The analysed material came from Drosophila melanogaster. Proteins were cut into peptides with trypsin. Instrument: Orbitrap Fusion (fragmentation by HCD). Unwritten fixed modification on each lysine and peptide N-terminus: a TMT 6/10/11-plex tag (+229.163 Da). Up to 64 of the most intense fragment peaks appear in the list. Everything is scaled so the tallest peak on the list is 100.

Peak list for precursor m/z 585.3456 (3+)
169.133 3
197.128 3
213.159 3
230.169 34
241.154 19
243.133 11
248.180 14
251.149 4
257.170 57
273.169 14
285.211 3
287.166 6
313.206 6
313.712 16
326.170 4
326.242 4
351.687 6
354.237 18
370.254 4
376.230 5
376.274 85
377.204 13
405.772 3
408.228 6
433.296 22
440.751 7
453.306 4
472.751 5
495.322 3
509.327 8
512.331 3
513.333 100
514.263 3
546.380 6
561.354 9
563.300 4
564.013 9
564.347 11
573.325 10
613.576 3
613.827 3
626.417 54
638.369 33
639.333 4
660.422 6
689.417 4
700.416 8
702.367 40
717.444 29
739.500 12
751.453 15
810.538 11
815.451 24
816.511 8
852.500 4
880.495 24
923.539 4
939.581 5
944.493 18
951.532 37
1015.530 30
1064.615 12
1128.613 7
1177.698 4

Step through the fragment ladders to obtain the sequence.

The precursor m/z of 585.3456 at charge 3+ translates to a neutral mass of 1753.015 Da.

Start at 19.018 (water plus a proton) and follow the y series from the C-terminus:
y1 376.274: +357.256 = K(+229.16)
y2 513.333: +137.059 = H
y3 626.417: +113.084 = L/I
y4 739.500: +113.083 = L/I
y5 810.538: +71.038 = A
y6 939.581: +129.043 = E
Difference between MH+ and the last y ion: 814.44 = a gap that this step does not resolve

We read the b series from the N-terminus, starting from a proton (1.007):
b1 377.204: +376.197 = M(+15.99) with the terminal +229.16
b3 573.325: +196.121 = tentatively P + V, order unknown
b4 702.367: +129.042 = E
b5 815.451: +113.084 = L/I
b6 944.493: +129.042 = E
b7 1015.530: +71.037 = A
b8 1128.613: +113.083 = L/I
Mass difference, last b ion to MH+ minus H2O: 607.40 = a gap that this step does not resolve

Reading, N- to C-terminus: M(ox)<gap 196.121>ELEALLHK (unresolved stretches are given as masses). Read L as L or I.

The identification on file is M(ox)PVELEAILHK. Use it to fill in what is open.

The gap of 196.121 is PV, calculated 196.121.
Its calculated mass is 1753.021 Da, and the precursor gives 1753.015.

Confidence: 99%
Explained peaks: 513.333 [y2], 376.274 [y1], 257.170 [y2++], 626.417 [y3], 702.367 [b4], 951.532 [b7-CH4SO], 230.169 [whole tag], 638.369 [b4-CH4SO], 1015.530 [b7], 880.495 [b6-CH4SO], 815.451 [b5], 944.493 [b6], 313.712 [y3++], 751.453 [b5-CH4SO], 377.204 [b1], 739.500 [y4], 1064.615 [b8-CH4SO], 243.133 [int(EL)], 564.347 [precursor-CH4SO+++ isotope], 810.538 [y5], 573.325 [b3], 564.013 [precursor-CH4SO+++], 509.327 [b3-CH4SO], 1128.613 [b8], 939.581 [y6], 251.149 [int(LH)], 370.254 [y4++], 1177.698 [b9-CH4SO], 326.170 [int(PVE)], 639.333 [int(PVELEA)], 689.417 [y10++], 197.128 [int(PV)], 495.322 [y2-H2O], 169.133 [int(PV-CO)], 405.772 [y5++]